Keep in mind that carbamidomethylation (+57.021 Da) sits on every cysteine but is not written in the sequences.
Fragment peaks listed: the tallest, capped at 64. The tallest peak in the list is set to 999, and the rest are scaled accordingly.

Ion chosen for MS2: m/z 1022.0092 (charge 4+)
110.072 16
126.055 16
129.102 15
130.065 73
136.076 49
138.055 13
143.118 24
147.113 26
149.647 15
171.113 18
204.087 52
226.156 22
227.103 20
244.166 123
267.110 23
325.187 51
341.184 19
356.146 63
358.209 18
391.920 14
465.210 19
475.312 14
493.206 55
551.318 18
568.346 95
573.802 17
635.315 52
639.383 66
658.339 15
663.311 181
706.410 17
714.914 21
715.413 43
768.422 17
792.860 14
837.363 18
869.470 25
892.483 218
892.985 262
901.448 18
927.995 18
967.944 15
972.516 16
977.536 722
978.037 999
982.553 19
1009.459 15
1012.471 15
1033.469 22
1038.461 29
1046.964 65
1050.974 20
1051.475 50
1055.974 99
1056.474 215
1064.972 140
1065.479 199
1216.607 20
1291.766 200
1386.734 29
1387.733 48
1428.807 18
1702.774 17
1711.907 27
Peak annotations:
immonium H: 110.072
y1-H2O: 129.102
immonium Y: 136.076
y1: 147.113
y2-H2O: 226.156
y2: 244.166
int PLN: 325.187
y3-NH3: 341.184
int PEE: 356.146
y3: 358.209
int PEEH: 493.206
y5-NH3: 551.318
y5: 568.346
y6: 639.383
y13++: 714.914
y7: 768.422
y8: 869.470
y16++: 892.483
y16++ isotope: 892.985
y17++: 927.995
y18++: 977.536
y18++ isotope: 978.037
y9: 982.553
y12: 1291.766
y13: 1428.807
Top hit: DDM(ox)EKIWHHTFYNELRVAPEEHPVLLTEAPLNPK, 90%
Elemental formula: C185H278N48O55S | Theoretical neutral mass: 4084.0153 Da | Error: -1.9 ppm | Explained intensity: 65% | Bonds covered: 13 of 33 | Precursor neutral mass: 4084.008 Da | Order taken from the database: D1-R16, P19-E21, P23-L25, P30-L31

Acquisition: The material is from Homo sapiens. The sample: material: stimulated saliva; extract: LysC and trypsin digest; method: nano-LC C18 reversed phase, Q Exactive HF, top12 DDA HCD. Ions fragmented via HCD.